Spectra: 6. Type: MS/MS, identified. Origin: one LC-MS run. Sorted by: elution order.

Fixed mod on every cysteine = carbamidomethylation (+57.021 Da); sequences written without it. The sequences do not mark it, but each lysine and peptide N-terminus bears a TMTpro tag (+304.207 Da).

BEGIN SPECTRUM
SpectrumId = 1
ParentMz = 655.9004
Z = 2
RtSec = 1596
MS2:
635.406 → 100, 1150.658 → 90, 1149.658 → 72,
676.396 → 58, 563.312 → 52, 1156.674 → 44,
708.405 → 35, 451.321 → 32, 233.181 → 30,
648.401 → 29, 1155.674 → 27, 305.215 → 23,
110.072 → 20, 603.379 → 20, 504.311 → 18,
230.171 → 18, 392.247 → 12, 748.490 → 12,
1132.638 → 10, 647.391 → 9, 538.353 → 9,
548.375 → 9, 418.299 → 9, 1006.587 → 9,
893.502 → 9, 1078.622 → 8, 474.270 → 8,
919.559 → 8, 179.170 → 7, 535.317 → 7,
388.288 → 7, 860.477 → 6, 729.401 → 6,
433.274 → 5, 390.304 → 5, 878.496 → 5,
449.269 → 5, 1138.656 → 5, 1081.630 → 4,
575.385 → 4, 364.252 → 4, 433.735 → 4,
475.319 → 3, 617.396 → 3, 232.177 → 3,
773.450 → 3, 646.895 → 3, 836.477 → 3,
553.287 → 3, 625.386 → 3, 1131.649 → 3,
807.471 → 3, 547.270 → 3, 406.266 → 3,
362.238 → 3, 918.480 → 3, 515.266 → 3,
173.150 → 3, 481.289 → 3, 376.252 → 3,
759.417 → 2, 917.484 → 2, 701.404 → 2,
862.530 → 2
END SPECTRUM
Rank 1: SGNLPSK
P(correct): 99%
Other candidates: n/a
Precursor mass error: +0.9 ppm; Matched intensity: 41%; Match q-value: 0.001; Taxon: Homo sapiens
Marked peaks: 305.22 -> cleaved tag; 364.25 -> a1; 392.25 -> b1; 449.27 -> b2; 451.32 -> y1; 535.32 -> a3; 538.35 -> y2; 563.31 -> b3; 617.40 -> y3-H2O; 635.41 -> y3; 646.90 -> p-H2O 2+; 647.39 -> p-NH3 2+; 648.40 -> a4; 676.40 -> b4; 748.49 -> y4; 773.45 -> b5; 860.48 -> b6; 862.53 -> y5; 919.56 -> y6

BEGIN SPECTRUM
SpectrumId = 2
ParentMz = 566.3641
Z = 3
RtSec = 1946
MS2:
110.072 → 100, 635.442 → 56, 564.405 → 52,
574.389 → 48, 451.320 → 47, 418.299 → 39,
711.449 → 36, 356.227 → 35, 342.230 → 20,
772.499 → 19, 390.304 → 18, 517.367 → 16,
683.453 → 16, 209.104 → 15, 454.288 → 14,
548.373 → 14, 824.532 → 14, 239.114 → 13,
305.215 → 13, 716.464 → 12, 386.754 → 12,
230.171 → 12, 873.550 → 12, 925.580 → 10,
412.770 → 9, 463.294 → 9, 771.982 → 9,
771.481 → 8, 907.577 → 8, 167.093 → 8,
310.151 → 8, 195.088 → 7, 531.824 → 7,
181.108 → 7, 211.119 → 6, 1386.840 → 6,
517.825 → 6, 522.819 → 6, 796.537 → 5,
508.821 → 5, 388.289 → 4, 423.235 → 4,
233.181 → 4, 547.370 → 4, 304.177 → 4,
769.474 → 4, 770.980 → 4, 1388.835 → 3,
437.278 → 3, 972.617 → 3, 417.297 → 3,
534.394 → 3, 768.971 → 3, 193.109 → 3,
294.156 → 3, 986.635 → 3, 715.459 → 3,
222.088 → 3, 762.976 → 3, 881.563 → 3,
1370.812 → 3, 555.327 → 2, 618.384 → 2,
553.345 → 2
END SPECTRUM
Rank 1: IVGHLTHALK
P(correct): 99%
Other candidates: n/a
Precursor mass error: +3.5 ppm; Matched intensity: 82%; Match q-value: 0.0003; Taxon: Homo sapiens
Marked peaks: 110.07 -> imm. H; 167.09 -> int GH-CO; 181.11 -> int HA-CO; 195.09 -> int GH; 209.10 -> int HA; 211.12 -> int TH-CO; 239.11 -> int TH; 294.16 -> int VGH; 305.22 -> cleaved tag; 310.15 -> int THA; 356.23 -> b4 2+; 386.75 -> y4 2+; 390.30 -> a1; 412.77 -> b5 2+; 418.30 -> b1; 423.24 -> int LTHA; 437.28 -> y5 2+; 451.32 -> y1; 454.29 -> b6-H2O 2+; 463.29 -> b6 2+; 517.37 -> b2; 522.82 -> b7-H2O 2+; 531.82 -> b7 2+; 553.35 -> y7-H2O 2+; 564.41 -> y2; 574.39 -> b3; 635.44 -> y3; 683.45 -> a4; 711.45 -> b4; 772.50 -> y4; 796.54 -> a5; 824.53 -> b5; 873.55 -> y5; 907.58 -> b6-H2O; 925.58 -> b6; 986.64 -> y6

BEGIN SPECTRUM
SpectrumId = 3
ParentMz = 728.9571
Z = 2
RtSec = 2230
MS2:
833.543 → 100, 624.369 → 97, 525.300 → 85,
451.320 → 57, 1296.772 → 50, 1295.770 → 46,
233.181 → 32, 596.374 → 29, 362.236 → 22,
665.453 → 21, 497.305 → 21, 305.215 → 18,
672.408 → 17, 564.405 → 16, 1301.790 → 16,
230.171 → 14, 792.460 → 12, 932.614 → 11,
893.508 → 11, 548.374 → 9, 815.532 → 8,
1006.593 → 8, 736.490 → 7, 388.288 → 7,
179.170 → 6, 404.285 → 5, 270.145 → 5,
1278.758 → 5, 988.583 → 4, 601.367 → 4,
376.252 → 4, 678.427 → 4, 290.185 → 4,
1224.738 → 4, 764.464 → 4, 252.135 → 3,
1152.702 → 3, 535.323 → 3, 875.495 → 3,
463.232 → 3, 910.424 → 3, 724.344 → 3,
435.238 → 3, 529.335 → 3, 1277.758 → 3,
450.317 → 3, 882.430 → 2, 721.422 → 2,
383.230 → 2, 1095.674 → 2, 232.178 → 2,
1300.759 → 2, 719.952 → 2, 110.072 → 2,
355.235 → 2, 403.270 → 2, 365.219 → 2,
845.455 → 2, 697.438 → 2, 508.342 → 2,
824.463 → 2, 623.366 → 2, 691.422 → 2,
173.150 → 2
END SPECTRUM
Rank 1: GYVPATIK
P(correct): 99%
Other candidates: n/a
Precursor mass error: +3.4 ppm; Matched intensity: 66%; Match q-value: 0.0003; Taxon: Homo sapiens
Marked peaks: 252.14 -> int PAT-H2O; 270.15 -> int PAT; 305.22 -> cleaved tag; 362.24 -> b1; 383.23 -> int PATI; 451.32 -> y1; 497.31 -> a2; 525.30 -> b2; 564.41 -> y2; 596.37 -> a3; 624.37 -> b3; 665.45 -> y3; 719.95 -> p-H2O 2+; 721.42 -> b4; 736.49 -> y4; 764.46 -> a5; 792.46 -> b5; 815.53 -> y5-H2O; 833.54 -> y5; 875.50 -> b6-H2O; 893.51 -> b6; 932.61 -> y6; 988.58 -> b7-H2O; 1006.59 -> b7; 1095.67 -> y7

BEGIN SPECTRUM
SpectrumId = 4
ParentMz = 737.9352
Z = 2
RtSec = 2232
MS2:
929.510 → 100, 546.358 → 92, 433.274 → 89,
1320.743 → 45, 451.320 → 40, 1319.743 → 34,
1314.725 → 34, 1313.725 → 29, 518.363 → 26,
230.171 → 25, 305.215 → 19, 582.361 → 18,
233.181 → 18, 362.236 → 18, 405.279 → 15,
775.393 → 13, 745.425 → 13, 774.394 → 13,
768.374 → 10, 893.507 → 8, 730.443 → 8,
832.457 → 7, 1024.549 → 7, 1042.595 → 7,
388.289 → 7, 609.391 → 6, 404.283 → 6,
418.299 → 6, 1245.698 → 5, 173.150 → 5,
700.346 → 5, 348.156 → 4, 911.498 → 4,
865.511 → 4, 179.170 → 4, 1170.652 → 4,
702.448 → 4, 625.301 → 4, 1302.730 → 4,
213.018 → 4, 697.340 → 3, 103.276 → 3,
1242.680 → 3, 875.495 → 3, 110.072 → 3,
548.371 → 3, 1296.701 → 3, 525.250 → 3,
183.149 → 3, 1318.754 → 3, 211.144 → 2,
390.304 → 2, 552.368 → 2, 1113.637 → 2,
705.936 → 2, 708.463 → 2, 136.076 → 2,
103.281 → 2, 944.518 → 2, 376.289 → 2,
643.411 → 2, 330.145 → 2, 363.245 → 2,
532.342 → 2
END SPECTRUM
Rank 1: GAIPSYMK
P(correct): 99%
Other candidates: n/a
Precursor mass error: +3.2 ppm; Matched intensity: 61%; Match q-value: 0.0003; Taxon: Homo sapiens
Marked peaks: 136.08 -> imm. Y; 183.15 -> int IP-CO; 211.14 -> int IP; 305.22 -> cleaved tag; 330.15 -> int PSY-H2O; 348.16 -> int PSY; 362.24 -> b1; 405.28 -> a2; 433.27 -> b2; 451.32 -> y1; 518.36 -> a3; 546.36 -> b3; 582.36 -> y2; 643.41 -> b4; 702.45 -> a5; 730.44 -> b5; 745.43 -> y3; 832.46 -> y4; 865.51 -> a6; 875.50 -> b6-H2O; 893.51 -> b6; 911.50 -> y5-H2O; 929.51 -> y5; 1024.55 -> b7; 1042.60 -> y6; 1113.64 -> y7

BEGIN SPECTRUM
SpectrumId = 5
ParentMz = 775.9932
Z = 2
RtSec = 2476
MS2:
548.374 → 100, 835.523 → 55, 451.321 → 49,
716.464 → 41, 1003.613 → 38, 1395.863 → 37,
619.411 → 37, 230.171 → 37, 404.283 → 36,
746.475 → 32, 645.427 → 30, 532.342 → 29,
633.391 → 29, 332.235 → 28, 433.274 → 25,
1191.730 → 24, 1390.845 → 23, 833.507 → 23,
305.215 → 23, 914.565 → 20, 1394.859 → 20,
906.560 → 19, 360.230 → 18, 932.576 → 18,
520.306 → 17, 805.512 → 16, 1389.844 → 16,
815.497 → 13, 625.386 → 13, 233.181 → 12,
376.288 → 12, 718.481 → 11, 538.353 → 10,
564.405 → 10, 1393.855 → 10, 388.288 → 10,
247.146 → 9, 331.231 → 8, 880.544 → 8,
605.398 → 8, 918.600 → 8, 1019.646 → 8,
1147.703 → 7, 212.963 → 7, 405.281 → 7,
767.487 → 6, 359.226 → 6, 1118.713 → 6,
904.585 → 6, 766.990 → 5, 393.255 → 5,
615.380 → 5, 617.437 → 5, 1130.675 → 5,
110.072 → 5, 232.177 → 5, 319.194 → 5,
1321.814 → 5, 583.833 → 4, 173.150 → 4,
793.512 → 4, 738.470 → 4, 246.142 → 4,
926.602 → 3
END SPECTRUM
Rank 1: QSLLSVAPK
P(correct): 99%
Other candidates: n/a
Precursor mass error: +1.9 ppm; Matched intensity: 46%; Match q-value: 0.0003; Taxon: Homo sapiens
Marked peaks: 305.22 -> cleaved tag; 405.28 -> a1; 433.27 -> b1; 451.32 -> y1; 520.31 -> b2; 548.37 -> y2; 605.40 -> a3; 615.38 -> b3-H2O; 619.41 -> y3; 633.39 -> b3; 718.48 -> y4; 746.48 -> b4; 766.99 -> p-H2O 2+; 767.49 -> p-NH3 2+; 805.51 -> y5; 815.50 -> b5-H2O; 833.51 -> b5; 904.59 -> a6; 914.57 -> b6-H2O; 918.60 -> y6; 932.58 -> b6; 1003.61 -> b7; 1118.71 -> y8

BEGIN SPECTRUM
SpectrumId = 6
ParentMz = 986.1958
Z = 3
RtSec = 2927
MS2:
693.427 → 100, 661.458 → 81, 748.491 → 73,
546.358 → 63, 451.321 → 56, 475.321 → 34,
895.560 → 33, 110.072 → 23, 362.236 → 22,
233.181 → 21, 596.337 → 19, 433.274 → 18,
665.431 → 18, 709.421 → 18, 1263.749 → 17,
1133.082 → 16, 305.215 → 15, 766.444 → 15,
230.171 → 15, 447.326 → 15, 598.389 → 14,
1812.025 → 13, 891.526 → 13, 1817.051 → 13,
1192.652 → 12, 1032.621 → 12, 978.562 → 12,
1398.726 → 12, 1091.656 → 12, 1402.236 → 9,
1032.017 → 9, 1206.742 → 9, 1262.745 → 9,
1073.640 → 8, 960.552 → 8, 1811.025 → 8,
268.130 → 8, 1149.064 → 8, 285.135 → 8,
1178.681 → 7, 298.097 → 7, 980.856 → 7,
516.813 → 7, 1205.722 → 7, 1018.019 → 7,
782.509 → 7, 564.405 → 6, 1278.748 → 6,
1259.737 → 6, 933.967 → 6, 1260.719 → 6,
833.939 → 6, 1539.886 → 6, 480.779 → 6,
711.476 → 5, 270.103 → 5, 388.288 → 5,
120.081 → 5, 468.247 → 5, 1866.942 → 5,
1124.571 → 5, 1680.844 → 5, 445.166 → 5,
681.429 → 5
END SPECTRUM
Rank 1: GIAFPTSISVNNCVCHFSPLK
P(correct): 99%
Other candidates: n/a
Precursor mass error: +2.0 ppm; Matched intensity: 65%; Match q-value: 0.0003; Taxon: Homo sapiens
Marked peaks: 110.07 -> imm. H; 120.08 -> imm. F; 270.10 -> int CH-CO; 285.14 -> int HF; 298.10 -> int CH; 305.22 -> cleaved tag; 362.24 -> b1; 445.17 -> int CHF; 447.33 -> a2; 451.32 -> y1; 475.32 -> b2; 516.81 -> y6 2+; 546.36 -> b3; 564.41 -> y2; 661.46 -> y3; 665.43 -> a4; 693.43 -> b4; 748.49 -> y4; 891.53 -> b6; 895.56 -> y5; 960.55 -> b7-H2O; 978.56 -> b7; 1032.62 -> y6; 1073.64 -> b8-H2O; 1178.68 -> b9; 1192.65 -> y7; 1259.74 -> b10-H2O

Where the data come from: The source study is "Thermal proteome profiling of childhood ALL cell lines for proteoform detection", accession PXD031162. The sample analysed here came from Homo sapiens. Experimental condition: material: cells; health: childhood B cell precursor acute lymphoblastic leukemia; extract: soluble protein after heat treatment; fraction: 57. Protein digestion was performed with trypsin. Acquisition details: instrument Q Exactive HF, fragmentation HCD.